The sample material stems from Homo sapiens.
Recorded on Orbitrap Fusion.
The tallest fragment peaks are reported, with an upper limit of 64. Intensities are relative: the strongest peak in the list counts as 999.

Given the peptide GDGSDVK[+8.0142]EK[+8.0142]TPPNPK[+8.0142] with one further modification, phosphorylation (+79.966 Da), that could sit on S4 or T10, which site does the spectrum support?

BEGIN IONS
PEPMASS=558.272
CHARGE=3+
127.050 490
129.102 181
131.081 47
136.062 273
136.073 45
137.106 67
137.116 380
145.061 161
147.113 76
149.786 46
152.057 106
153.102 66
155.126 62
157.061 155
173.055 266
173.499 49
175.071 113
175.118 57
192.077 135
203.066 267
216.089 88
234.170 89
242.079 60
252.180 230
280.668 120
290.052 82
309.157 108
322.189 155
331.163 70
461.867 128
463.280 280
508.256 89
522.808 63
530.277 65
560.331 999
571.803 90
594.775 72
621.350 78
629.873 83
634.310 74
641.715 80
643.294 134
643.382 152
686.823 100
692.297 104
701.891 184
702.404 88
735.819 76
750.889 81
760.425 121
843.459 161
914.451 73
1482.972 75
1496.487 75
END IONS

Site = T10; peptide = GDGSDVK[+8.0142]EK[+8.0142]T[+79.9663]PPNPK[+8.0142]. Putting the modification on T10 matches y9^2+ at 571.803 and y10^2+ at 621.350; putting it on S4 does not.

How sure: very high, 99%
Peaks accounted for:
y5: 560.33
y1-H2O: 137.12
y4: 463.28
internal SD: 203.07
b2: 173.06
y2: 252.18
y13-H3PO4^2+: 701.89
a2: 145.06
y6-H3PO4^2+: 322.19
y6-H3PO4: 643.38
y5^2+: 280.67
internal SD-CO: 175.07
internal PPN: 309.16
y9^2+: 571.80
y2-H2O: 234.17
b10-H3PO4^2+: 508.26
y13-H3PO4^2+ iso1: 702.40
y11-H3PO4^2+: 629.87
y13^2+: 750.89
y10^2+: 621.35
b9-H2O: 914.45
y9-H3PO4^2+: 522.81
y1: 155.13